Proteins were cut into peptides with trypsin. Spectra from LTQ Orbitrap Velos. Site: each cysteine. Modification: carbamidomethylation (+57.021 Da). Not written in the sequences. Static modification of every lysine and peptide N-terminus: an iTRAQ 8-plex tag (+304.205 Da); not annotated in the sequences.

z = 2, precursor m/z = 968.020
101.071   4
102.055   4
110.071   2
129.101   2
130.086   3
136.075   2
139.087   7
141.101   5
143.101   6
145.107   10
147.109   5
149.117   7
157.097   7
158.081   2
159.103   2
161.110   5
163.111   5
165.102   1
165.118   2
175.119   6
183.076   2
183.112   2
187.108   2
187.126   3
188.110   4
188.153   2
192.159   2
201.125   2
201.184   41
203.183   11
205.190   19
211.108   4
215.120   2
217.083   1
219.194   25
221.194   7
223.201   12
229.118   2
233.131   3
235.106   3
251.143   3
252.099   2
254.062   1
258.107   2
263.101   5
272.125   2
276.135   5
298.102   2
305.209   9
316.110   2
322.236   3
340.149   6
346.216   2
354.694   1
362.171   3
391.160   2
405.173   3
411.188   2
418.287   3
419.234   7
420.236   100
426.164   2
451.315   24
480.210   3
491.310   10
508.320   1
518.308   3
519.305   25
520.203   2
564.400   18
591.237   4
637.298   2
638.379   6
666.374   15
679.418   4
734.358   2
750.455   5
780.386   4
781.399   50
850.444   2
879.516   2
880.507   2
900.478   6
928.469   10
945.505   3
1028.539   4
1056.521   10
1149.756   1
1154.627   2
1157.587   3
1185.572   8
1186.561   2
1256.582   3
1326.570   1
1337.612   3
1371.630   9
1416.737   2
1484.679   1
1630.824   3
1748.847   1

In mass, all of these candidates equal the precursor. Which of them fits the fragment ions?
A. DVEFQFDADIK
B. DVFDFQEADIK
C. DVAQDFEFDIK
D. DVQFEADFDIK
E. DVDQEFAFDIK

Select B (DVFDFQEADIK). Looking at matched b and y ions, we get 9 for A, 15 for B, 7 for C, 7 for D and 7 for E.

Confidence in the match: 99%
Annotation:
451.32	y1
564.40	y2
679.42	y3
750.46	y4
879.52	y5
1154.63	y7
1416.74	y9
420.24	b1
519.31	b2
666.37	b3
781.40	b4
928.47	b5
1056.52	b6
1185.57	b7
1256.58	b8
1371.63	b9
491.31	a2
638.38	a3
900.48	a5
229.12	int(DI)
235.11	int(FD-CO)
258.11	int(QE)
263.10	int(FD)
276.14	int(FQ)
298.10	int(EAD-H2O)
316.11	int(EAD)
362.17	int(VFD)
391.16	int(DFQ)
405.17	int(FQE)
520.20	int(DFQE)
101.07	immonium Q
102.06	immonium E
305.21	cleaved tag